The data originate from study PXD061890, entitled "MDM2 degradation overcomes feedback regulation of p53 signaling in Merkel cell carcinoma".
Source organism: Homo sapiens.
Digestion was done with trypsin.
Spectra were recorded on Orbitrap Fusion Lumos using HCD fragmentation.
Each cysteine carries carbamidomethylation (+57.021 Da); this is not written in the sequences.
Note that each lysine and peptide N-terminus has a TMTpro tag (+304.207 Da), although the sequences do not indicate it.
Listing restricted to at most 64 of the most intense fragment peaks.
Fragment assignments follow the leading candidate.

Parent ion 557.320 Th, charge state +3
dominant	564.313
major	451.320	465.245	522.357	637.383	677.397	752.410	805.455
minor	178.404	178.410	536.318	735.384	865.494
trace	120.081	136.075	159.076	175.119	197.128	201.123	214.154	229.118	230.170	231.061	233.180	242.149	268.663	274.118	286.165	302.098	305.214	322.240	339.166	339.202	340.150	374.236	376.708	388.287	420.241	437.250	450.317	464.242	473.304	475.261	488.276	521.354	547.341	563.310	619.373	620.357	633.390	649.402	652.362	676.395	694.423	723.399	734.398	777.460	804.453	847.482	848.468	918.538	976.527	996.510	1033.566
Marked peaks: {"y1": 451.320, "y2": 522.357, "y3": 637.383, "y4": 752.410, "y4++": 376.708, "y5": 865.494, "b1": 465.245, "b2": 564.313, "b3": 677.397, "b4": 805.455, "b5": 918.538, "b6": 1033.566, "y3-H2O": 619.373, "y3-NH3": 620.357, "y4-H2O": 734.398, "y4-NH3": 735.384, "y5-H2O": 847.482, "y5-NH3": 848.468, "y6-NH3": 976.527, "y6-H2O++": 488.276, "a1": 437.250, "a2": 536.318, "a3": 649.402, "a4": 777.460, "int ID-CO": 201.123, "int LQ-CO": 214.154, "int ID": 229.118, "int DN(+0.98)": 231.061, "int LQ": 242.149, "int DN(+0.98)A": 302.098, "cleaved tag": 305.214}
Candidate peptides: {"CVLQIDN(+0.98)AK": "almost certain, 99%"}
PTMs: deamidation on N7 | Elemental formula: C60[13C]14H126N14[15N]4O22S | Calculated monoisotopic mass: 1668.9366 Da | Matched intensity: 81% | Bonds covered: 8 of 8 | From protein: Keratin, type I cytoskeletal 20 (KRT20, P35900) | Position in protein: 141-149 | Organism: Homo sapiens | Observed mass: 1668.938 Da | Order not shown by the fragments: none